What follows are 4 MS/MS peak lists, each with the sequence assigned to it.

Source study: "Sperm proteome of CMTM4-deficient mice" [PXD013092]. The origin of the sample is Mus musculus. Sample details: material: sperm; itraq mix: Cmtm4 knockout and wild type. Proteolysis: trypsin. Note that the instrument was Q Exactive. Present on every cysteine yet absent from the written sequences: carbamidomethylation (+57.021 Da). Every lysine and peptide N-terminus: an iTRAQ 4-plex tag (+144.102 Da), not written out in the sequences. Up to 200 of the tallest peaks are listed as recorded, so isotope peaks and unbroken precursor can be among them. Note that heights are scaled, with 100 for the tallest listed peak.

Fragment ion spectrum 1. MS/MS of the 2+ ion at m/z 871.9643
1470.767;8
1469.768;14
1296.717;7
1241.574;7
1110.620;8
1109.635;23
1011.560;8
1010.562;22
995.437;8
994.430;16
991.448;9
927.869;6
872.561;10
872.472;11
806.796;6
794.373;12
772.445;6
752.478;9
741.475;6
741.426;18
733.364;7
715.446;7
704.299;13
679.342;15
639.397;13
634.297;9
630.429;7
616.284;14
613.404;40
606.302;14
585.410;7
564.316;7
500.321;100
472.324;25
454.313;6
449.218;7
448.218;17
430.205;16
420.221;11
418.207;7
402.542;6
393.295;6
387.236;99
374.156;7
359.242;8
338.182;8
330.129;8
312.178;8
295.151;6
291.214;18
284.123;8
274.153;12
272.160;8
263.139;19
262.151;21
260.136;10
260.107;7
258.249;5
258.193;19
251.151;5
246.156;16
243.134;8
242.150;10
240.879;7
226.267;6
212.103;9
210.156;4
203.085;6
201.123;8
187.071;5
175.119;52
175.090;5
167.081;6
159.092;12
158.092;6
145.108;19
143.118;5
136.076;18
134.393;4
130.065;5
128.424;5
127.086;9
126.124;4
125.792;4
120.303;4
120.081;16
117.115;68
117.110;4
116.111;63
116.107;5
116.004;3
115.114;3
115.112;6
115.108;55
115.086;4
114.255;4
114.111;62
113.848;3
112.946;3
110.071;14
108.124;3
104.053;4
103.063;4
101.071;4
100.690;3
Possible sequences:
1. ESSWVEELLTLHR (99%)
Peak annotations: tag reporter = 117.115, tag reporter = 116.111, tag reporter = 114.111, tag reporter = 115.108, y1 = 175.119, y9 = 1109.635, y8 = 1010.562, intact tag = 145.108, b3 = 448.218, b3-H2O = 430.205, a1 = 246.156, b4-H2O = 616.284, imm(H) = 110.071, y12 = 1469.768, a4 = 606.302, y5 = 639.397, imm(W) = 159.092, b1 = 274.153, a3 = 420.221, y6 = 752.478, b4 = 634.297, b7 = 991.448, y12 13C = 1470.767, y2 = 312.178, y8 13C = 1011.560, b5 = 733.364, b3 13C = 449.218, tag reporter = 115.112, y1-NH3 = 158.092, y2-NH3 = 295.151, tag reporter = 116.107, tag reporter = 117.110, tag reporter = 115.114

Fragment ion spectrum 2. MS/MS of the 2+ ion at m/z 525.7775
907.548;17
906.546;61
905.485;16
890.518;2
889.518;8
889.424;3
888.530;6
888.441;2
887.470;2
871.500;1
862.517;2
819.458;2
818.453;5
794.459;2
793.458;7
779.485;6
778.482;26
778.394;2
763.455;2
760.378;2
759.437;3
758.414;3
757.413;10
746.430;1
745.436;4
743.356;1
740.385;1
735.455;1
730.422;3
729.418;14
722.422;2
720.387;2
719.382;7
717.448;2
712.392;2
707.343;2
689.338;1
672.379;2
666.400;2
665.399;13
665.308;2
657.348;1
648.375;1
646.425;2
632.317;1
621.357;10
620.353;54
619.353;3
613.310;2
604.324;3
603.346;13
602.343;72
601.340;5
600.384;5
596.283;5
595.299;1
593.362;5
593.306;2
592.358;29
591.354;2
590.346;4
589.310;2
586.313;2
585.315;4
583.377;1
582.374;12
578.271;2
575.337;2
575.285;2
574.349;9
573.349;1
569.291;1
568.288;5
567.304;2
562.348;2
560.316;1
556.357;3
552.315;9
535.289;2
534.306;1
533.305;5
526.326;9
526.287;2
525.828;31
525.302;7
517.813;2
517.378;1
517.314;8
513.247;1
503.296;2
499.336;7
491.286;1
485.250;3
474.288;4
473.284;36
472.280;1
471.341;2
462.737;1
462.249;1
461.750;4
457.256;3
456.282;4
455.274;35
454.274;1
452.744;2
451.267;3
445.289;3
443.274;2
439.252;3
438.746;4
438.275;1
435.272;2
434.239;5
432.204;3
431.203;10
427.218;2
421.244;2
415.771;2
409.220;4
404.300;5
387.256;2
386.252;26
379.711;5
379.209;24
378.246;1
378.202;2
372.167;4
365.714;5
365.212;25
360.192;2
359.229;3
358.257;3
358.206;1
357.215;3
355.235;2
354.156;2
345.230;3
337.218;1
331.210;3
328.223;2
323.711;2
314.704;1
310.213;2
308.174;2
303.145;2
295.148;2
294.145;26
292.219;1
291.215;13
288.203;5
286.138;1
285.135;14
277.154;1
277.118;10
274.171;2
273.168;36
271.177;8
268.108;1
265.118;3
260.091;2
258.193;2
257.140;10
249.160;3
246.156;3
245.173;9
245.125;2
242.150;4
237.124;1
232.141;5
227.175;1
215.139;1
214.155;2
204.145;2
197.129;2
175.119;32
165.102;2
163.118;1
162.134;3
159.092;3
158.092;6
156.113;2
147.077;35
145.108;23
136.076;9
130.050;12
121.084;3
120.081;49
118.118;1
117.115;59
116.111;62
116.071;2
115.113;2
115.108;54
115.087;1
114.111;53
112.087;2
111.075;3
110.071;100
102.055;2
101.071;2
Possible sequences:
1. QLSFHFQ (99%)
Peak annotations: imm(H) = 110.071, b4-H2O = 602.343, tag reporter = 116.111, tag reporter = 117.115, tag reporter = 115.108, b4 = 620.353, tag reporter = 114.111, imm(F) = 120.081, b1 = 273.168, b3 = 473.284, y1 = 147.077, b3-H2O = 455.274, a4 = 592.358, y2 = 294.145, b2 = 386.252, b5²⁺ = 379.209, intact tag = 145.108, FH internal = 285.135, a5 = 729.418, b4-H2O 13C = 603.346, y1-NH3 = 130.050, FH-CO internal = 257.140, y2-NH3 = 277.118, b4 13C = 621.357, y3 = 431.203, b5 = 757.413, a1 = 245.173, b5²⁺ 13C = 379.711, a4 13C = 593.362, b3 13C = 474.288, SFH internal = 372.167, a3 = 445.289, a2 = 358.257, imm(H) 13C = 111.075, LSFH internal = 485.250, a5 13C = 730.422, FHF internal = 432.204, b5 13C = 758.414, imm(F) 13C = 121.084, imm(Q) = 101.071, y2 13C = 295.148, y4 = 578.271, b2 13C = 387.256, tag reporter = 115.113, SFH-H2O internal = 354.156, b6²⁺ = 452.744, y6 = 778.394, b1 13C = 274.171, y6-H2O = 760.378, y5 = 665.308, tag reporter 13C = 118.118, FH internal 13C = 286.138, b5-NH3 = 740.385

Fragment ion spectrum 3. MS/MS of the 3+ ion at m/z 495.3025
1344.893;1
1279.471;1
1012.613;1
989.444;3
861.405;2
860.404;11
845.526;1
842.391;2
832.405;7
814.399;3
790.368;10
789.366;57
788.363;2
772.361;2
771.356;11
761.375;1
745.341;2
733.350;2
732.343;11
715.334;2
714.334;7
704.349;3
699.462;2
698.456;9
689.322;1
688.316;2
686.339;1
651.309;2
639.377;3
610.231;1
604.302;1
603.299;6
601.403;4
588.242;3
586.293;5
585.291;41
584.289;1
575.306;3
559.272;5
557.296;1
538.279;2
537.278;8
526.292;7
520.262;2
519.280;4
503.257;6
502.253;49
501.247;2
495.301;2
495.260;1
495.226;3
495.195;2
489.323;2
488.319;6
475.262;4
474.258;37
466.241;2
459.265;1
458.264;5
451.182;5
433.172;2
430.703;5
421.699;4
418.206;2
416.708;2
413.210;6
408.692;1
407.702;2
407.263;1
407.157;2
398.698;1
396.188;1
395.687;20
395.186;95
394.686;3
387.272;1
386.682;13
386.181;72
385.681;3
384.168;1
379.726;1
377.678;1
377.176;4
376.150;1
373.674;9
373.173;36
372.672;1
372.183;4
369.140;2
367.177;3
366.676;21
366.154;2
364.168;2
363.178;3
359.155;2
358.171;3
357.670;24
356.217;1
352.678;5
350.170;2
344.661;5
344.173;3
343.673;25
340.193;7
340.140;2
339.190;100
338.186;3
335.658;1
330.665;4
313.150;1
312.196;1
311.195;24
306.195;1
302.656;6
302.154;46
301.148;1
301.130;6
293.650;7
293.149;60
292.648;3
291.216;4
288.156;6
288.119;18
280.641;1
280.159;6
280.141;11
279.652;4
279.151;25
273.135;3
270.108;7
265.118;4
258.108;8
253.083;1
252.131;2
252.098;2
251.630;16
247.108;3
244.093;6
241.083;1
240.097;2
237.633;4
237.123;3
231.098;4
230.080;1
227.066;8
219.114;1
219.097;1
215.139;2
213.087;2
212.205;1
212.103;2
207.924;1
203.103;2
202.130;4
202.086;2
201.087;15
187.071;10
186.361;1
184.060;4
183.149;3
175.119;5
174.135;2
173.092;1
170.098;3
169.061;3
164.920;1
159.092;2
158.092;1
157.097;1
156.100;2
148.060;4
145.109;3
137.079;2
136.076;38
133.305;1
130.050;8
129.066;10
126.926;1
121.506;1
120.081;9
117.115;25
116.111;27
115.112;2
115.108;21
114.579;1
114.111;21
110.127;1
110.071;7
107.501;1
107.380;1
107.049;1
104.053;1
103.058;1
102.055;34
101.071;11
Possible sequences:
1. MHLLFPLTLVR (90%)
Peak annotations: tag reporter = 116.111, tag reporter = 117.115, tag reporter = 114.111, tag reporter = 115.108, y6 = 698.456, imm(F) = 120.081, b3 = 526.292, imm(H) = 110.071, b2 = 413.210, y4 = 488.319, y1 = 175.119, y5 = 601.403, intact tag = 145.109, b4 = 639.377, precursor³⁺ = 495.301, y6 13C = 699.462, y4 13C = 489.323, tag reporter = 115.112, y7 = 845.526, y1-NH3 = 158.092, y3 = 387.272, imm(M) = 104.053

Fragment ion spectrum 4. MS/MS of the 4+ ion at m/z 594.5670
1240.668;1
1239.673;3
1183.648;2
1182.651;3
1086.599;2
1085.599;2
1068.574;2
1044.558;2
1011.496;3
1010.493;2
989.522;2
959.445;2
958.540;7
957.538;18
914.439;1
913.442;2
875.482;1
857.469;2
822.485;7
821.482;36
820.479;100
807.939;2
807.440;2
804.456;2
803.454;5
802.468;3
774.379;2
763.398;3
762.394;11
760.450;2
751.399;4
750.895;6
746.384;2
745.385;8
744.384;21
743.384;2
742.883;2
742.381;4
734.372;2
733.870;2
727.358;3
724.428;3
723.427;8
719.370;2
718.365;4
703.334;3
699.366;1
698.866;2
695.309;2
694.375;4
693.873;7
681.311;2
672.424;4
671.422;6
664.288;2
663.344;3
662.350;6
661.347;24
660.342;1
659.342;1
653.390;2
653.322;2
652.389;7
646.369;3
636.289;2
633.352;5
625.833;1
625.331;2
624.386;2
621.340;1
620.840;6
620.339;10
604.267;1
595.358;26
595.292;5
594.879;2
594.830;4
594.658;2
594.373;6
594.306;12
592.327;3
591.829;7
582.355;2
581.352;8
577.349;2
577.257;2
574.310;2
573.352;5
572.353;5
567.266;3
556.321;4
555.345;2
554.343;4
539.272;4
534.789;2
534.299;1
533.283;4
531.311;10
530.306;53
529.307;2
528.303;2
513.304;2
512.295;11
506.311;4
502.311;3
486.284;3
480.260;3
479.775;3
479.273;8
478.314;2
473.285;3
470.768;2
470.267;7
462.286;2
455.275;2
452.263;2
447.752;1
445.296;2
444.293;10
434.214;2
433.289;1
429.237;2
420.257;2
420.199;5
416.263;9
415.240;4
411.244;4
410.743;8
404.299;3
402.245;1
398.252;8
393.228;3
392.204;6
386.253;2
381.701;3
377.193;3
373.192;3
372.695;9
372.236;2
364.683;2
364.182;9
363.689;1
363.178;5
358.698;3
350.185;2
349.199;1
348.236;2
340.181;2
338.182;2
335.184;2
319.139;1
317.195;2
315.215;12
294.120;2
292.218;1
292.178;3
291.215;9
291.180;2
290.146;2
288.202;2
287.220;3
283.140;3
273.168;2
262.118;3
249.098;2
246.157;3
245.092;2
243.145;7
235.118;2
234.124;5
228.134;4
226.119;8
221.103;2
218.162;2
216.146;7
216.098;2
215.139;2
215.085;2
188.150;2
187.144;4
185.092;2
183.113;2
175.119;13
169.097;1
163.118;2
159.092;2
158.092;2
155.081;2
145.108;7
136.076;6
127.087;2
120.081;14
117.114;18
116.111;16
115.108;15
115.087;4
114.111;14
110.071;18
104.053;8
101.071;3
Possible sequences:
1. AVTNMTLNFGPQHPAAHGVLR (99%)
Peak annotations: y8 = 820.479, b4 = 530.306, y8 13C = 821.482, b5 = 661.347, b6-H2O = 744.384, tag reporter = 117.114, y9 = 957.538, imm(H) = 110.071, tag reporter = 116.111, tag reporter = 115.108, imm(F) = 120.081, tag reporter = 114.111, y1 = 175.119, b2 = 315.215, b6 = 762.394, b4-H2O = 512.295, y4 = 444.293, y12²⁺ = 620.339, b4 13C = 531.311, b3 = 416.263, y8²⁺ = 410.743, imm(M) = 104.053, b3-H2O = 398.252, y7 = 723.427, PQ internal = 226.119, y5 = 581.352, y9²⁺ = 479.273, b6-H2O 13C = 745.385, y9 13C = 958.540, y11²⁺ = 591.829, b1 = 216.146, y6 = 652.389, y13²⁺ = 693.873, intact tag = 145.108, y8 13C2 = 822.485, y14²⁺ = 750.895, y12²⁺ 13C = 620.840, b5 13C = 662.350, a5 = 633.352, y8-NH3 = 803.454, NF-CO internal = 234.124, GPQH internal = 420.199, PQH internal = 363.178, PAAHGV internal = 533.283, y14-NH3²⁺ = 742.381, LN internal = 228.134, TL-CO internal = 187.144, y14²⁺ 13C = 751.399, y13²⁺ 13C = 694.375, y8²⁺ 13C = 411.244, y11 = 1182.651, GPQ internal = 283.140, imm(Q) = 101.071, a4 = 502.311, NF internal = 262.118, y9²⁺ 13C = 479.775, y12 = 1239.673, y11²⁺ 13C = 592.327, b6 13C = 763.398, HPAA internal = 377.193, y7 13C = 724.428, a2 = 287.220, QHPA internal = 434.214, y10 = 1085.599, y10-NH3²⁺ = 534.789, HP internal = 235.118, b6-H2O 13C2 = 746.384, y6 13C = 653.390, y5²⁺ = 291.180, b8 = 989.522, y2 = 288.202, y4 13C = 445.296, y14-NH3²⁺ 13C = 742.883, GP-CO internal = 127.087, y5 13C = 582.355, TL internal = 215.139, y1-NH3 = 158.092, GP internal = 155.081, y8-NH3 13C = 804.456, y15²⁺ = 807.440, y14-NH3²⁺ 13C2 = 743.384, b7-H2O = 857.469, y11 13C = 1183.648, a1 = 188.150, y10-NH3 = 1068.574, y15²⁺ 13C = 807.939, TN internal = 216.098, y10 13C = 1086.599, PA internal = 169.097, NFG internal = 319.139, y12²⁺ 13C2 = 621.340, y12 13C = 1240.668, b7 = 875.482